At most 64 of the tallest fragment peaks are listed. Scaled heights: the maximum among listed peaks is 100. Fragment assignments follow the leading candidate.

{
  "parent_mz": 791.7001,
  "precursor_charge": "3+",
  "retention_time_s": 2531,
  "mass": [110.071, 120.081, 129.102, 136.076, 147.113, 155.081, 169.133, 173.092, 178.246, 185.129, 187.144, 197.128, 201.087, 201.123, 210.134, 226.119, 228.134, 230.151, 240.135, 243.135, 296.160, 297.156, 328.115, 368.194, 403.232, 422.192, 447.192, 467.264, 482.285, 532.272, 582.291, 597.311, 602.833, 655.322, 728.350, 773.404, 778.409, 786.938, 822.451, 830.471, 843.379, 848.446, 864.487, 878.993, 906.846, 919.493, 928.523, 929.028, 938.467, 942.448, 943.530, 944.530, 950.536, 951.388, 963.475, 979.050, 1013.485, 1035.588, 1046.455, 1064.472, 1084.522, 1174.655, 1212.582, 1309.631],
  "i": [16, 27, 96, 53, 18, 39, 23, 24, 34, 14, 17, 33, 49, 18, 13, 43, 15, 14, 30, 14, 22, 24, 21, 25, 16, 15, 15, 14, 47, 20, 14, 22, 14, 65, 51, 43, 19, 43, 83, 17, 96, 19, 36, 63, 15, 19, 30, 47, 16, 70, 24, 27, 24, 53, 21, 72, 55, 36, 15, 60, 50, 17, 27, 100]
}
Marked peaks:
482.285,y4
597.311,y5 +D
728.350,y6 +M
843.379,y7 +D
422.192,y7++
942.448,y8 +V
1013.485,y9 +A
1084.522,y10 +A
1212.582,y12 +GA
1309.631,y13 +P
655.322,y13++
447.192,b4
951.388,b9
1064.472,b10 +L
1046.455,b10-H2O
226.119,internal PGA
297.156,internal PGAA
368.194,internal PGAAA
467.264,internal PGAAAV
110.071,imm. H
120.081,imm. F
Suggested sequence: LGEM[Oxidation]GGFENLPGAAAVDMDHVAR
Chance of being right: 99%
Also possible: none
Modifications: oxidation on M4; Elemental formula: C100H157N29O34S2; Theoretical neutral mass: 2372.0889 Da; Mass error: -4.4 ppm; Explained intensity: 41%; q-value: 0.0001; Precursor neutral mass: 2372.078 Da

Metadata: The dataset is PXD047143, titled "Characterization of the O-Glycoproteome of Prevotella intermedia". Organism of origin: Prevotella intermedia ATCC 25611 = DSM 20706. Conditions of this sample: strain: ATCC 25611. Proteolysis: trypsin. The instrument used was Orbitrap Fusion Lumos.